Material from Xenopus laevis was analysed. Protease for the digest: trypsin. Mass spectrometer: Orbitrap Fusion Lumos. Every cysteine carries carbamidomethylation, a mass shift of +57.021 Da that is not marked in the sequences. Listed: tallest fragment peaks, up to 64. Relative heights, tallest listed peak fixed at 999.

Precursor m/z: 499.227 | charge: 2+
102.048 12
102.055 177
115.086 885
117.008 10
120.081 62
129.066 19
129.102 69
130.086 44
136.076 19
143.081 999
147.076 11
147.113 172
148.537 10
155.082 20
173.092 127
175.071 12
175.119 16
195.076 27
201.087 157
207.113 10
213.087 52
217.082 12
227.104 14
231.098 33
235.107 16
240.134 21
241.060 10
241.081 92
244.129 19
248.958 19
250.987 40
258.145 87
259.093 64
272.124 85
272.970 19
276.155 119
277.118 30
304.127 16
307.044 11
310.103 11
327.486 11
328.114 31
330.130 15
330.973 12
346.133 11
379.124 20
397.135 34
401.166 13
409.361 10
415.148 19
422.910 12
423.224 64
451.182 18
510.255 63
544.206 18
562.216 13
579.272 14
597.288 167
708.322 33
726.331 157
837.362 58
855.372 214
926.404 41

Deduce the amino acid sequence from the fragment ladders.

Neutral mass 996.439 Da (precursor m/z 499.227, 2+).

y series, C-terminal residue first, counted from water plus a proton (19.018):
y1 147.113: +128.095 = K
y2 276.155: +129.042 = E
y3 423.224: +147.069 = F
y4 510.255: +87.031 = S
y5 597.288: +87.033 = S
y6 726.331: +129.043 = E
y7 855.372: +129.041 = E
y8 926.404: +71.032 = A
Going from the last y ion to the whole peptide (MH+): 71.04 = A

b series, N-terminal end first, starting from the mass of a proton (1.007):
b2 143.081: +142.074 = a gap consistent with A + A
b3 272.124: +129.043 = E
b4 401.166: +129.042 = E

The sequence assigned to this spectrum is AAEESSFEK, and its computed mass is 996.440 Da.

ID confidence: secure, 99%
Ion assignments: 143.081: b2, 115.086: a2, 855.372: y7, 102.055: E immonium, 147.113: y1, 597.288: y5, 201.087: AE internal, 726.331: y6, 173.092: AE-28 internal, 276.155: y2, 241.081: EE-18 internal, 258.145: y2-18, 272.124: b3, 129.102: y1-18, 423.224: y3, 259.093: EE internal, 510.255: y4, 120.081: F immonium, 837.362: y7-18, 130.086: y1-17, 926.404: y8, 708.322: y6-18, 231.098: EE-28 internal, 277.118: FE internal, 244.129: a3, 451.182: ESSF internal, 235.107: SF internal, 330.130: AEE internal, 579.272: y5-18, 401.166: b4, 175.071: SS internal, 217.082: ES internal, 147.076: SS-28 internal, 207.113: SF-28 internal